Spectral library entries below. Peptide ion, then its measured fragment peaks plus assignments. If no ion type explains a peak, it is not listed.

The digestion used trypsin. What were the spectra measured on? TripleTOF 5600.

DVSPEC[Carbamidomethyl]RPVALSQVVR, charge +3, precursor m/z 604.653
175.121:13 <y1>
187.107:100 <a2>
215.102:34 <b2>
257.163:5 <y2-NH3>
268.167:5 <internal PVA>
274.189:4 <y2>
284.127:3 <b3-H2O>
302.134:12 <b3>
373.258:7 <y3>
501.309:6 <y4>
543.234:6 <internal PEC[Carbamidomethyl]R>
588.336:72 <y5>
701.425:9 <y6>
711.349:4 <b13-H2O(2+)>
772.464:12 <y7>
968.591:24 <y9>
1111.539:1 <b10>
1284.717:15 <y11>
1413.767:16 <y12>
1510.811:92 <y13>
1597.848:72 <y14>
How sure: 99%

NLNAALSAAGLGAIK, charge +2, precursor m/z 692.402
200.141:46 <a2>
228.137:70 <b2>
257.125:31 <internal NAA>
260.194:12 <y2>
299.170:11 <internal LNA>
325.148:12 <b3-NH3>
331.239:12 <y3>
342.177:27 <b3>
388.256:20 <y4>
396.195:11 <b4-NH3>
413.214:18 <b4>
467.234:11 <b5-NH3>
484.256:15 <b5>
580.306:9 <b6-NH3>
629.407:16 <y7>
700.429:19 <y8>
770.426:5 <y9-NH3>
787.459:99 <y9>
900.546:100 <y10>
971.578:34 <y11>
1042.612:16 <y12>
1156.662:17 <y13>
How sure: 99%

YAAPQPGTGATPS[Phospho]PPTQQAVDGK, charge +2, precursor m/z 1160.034
204.138:18 <y2>
297.155:9 <internal APQ>
319.158:19 <y3>
418.224:16 <y4>
514.232:7 <b5-NH3>
531.260:69 <b5>
600.294:9 <y6-NH3>
617.325:18 <y6>
894.921:30 <y18(2+)>
914.435:16 <b10>
958.496:16 <y20-H3PO4(2+)>
997.456:18 <b11-H2O>
1007.466:77 <y20(2+)>
1015.475:60 <b11>
1040.532:100 <y10>
1042.975:33 <y21(2+)>
1111.035:46 <parent-H3PO4(2+)>
1151.026:58 <parent-H2O(2+)>
1181.554:14 <b13-H3PO4>
1206.595:42 <y12-H3PO4>
1304.592:70 <y12>
1405.610:12 <y13>
1476.676:12 <y14>
1533.701:14 <y15>
1770.823:16 <y18-H2O>
1788.797:33 <y18>
How sure: 99%

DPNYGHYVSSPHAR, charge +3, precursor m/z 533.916
110.072:81 <immonium H>
136.076:65 <immonium Y>
175.117:18 <y1>
185.095:27 <a2>
209.103:9 <internal HA>
212.105:16 <internal PN>
213.089:13 <b2>
250.117:13 <internal NY-CO>
263.140:13 <internal YV>
278.113:9 <internal NY>
327.134:9 <b3>
383.220:15 <y3>
463.235:22 <y4-NH3>
480.267:78 <y4>
555.768:18 <y10(2+)>
567.296:41 <y5>
654.325:100 <y6>
656.277:9 <a6>
684.262:13 <b6>
694.326:16 <y12(2+)>
753.405:59 <y7>
916.464:40 <y8>
1273.622:22 <y11>
1484.714:19 <y13>
How sure: 99%